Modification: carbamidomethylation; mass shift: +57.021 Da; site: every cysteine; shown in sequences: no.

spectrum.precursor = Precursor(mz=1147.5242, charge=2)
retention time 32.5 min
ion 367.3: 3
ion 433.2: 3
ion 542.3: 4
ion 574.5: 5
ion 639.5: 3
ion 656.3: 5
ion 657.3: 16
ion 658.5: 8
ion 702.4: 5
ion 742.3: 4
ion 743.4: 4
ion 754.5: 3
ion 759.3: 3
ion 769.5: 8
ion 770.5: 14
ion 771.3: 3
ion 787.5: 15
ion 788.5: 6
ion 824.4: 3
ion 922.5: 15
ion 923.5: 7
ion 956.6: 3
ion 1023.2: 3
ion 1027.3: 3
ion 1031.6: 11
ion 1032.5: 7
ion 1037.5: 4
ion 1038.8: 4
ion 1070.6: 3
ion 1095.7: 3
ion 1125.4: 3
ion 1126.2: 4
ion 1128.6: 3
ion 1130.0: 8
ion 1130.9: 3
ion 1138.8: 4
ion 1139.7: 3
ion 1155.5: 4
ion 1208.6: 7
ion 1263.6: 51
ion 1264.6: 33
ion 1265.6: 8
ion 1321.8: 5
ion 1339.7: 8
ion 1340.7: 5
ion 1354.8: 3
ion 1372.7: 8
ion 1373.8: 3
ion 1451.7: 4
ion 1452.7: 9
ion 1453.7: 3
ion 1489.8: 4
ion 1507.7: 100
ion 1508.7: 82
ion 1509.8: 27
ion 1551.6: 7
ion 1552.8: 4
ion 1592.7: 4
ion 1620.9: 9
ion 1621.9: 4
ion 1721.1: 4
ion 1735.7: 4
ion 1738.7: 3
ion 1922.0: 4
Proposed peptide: QLMGEDIPFPEDGYQGNDIR (confident)
PTMs: none | Chemical formula: C99H148N26O35S | Monoisotopic mass: 2293.0321 Da | Taxon: Eubacterium limosum
Peak identities: b_5-NH3 542.3; y_5 574.5; b_6-H2O 656.3; b_6-NH3 657.3; b_6-NH3 iso1 658.5; y_6 702.4; y_13++ 754.5; b_7-H2O 769.5; b_7-NH3 770.5; b_7-NH3 iso1 771.3; b_7 787.5; b_7 iso1 788.5; y_8 922.5; y_8 iso1 923.5; b_9 1031.6; b_9 iso1 1032.5; y_9 1037.5; b_10 1128.6; y_11 1263.6; y_11 iso1 1264.6; b_12-H2O 1354.8; b_12 1372.7; b_12 iso1 1373.8; y_13-H2O 1489.8; y_13 1507.7; y_13 iso1 1508.7; b_14 1592.7; y_14 1620.9; y_14 iso1 1621.9; y_15 1735.7; y_17 1922.0

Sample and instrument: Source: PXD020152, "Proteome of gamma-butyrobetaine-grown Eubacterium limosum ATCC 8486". This one is from Eubacterium limosum. Sample conditions: strain: ATCC 8486; genome: CP019962.1; material: cells; treatment: gamma-butyrobetaine as growth substrate; dose: 50 mM; medium: defined anaerobic low salt medium. Proteolysis: trypsin. Acquisition instrument: Orbitrap Fusion. Fragment masses are of low resolution, good to about 0.5 m/z.